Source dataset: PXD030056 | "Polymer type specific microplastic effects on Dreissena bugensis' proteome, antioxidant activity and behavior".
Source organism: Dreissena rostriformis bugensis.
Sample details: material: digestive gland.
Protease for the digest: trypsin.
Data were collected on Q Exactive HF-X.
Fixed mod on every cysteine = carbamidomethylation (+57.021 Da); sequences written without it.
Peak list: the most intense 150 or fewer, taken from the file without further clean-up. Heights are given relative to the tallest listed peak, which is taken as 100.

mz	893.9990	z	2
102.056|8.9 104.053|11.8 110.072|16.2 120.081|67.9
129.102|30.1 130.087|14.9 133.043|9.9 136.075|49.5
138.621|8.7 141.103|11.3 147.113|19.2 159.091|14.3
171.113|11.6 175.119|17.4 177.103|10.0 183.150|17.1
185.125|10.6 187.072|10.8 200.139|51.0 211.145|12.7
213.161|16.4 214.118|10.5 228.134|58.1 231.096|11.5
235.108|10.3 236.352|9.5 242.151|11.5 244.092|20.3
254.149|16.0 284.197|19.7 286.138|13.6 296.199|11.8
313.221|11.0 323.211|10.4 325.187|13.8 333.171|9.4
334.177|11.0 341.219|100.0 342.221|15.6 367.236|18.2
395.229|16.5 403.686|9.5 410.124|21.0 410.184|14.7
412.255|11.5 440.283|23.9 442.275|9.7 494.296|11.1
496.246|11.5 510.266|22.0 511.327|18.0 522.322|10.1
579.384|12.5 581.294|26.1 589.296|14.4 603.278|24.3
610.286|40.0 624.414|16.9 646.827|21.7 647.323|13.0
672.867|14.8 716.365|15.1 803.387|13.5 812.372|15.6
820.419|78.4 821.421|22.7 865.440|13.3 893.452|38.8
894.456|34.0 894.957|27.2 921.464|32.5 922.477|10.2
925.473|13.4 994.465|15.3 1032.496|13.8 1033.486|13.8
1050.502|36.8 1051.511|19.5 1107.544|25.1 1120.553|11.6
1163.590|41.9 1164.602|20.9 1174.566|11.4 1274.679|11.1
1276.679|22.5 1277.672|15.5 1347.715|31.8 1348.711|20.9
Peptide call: NLLVALLETPINYDAK - 99%
Mods: none
Calculated monoisotopic mass: 1785.9877 Da
Precursor error: -2.4 ppm
Cleavages seen: 12 of 15
Residues the ladder does not order: N1-L2, P10-I11, D14-A15
Interpreted peaks: 341.219 is b3, 820.419 is y7, 228.134 is b2, 200.139 is a2, 136.075 is immonium Y, 1163.590 is y10, 610.286 is y5, 1050.502 is y9, 921.464 is y8, 1347.715 is y12, 129.102 is y1-18, 603.278 is int. PINYD, 440.283 is b4, 821.421 is y7 isotope, 1276.679 is y11, 1164.602 is y10 isotope, 1348.711 is y12 isotope, 284.197 is int. LVA, 1051.511 is y9 isotope, 147.113 is y1, 511.327 is b5, 183.150 is int. PI-28, 624.414 is b6, 213.161 is int. LV, 342.221 is b3 isotope, 1277.672 is y11 isotope, 130.087 is y1-17, 1032.496 is y9-18, 325.187 is int. PIN, 1033.486 is y9-17, 803.387 is y7-17, 211.145 is int. PI, 171.113 is int. VA, 231.096 is int. ET, 496.246 is y4, 494.296 is b5-17, 313.221 is a3, 187.072 is int. DA, 323.211 is b3-18, 333.171 is y3, 102.056 is immonium E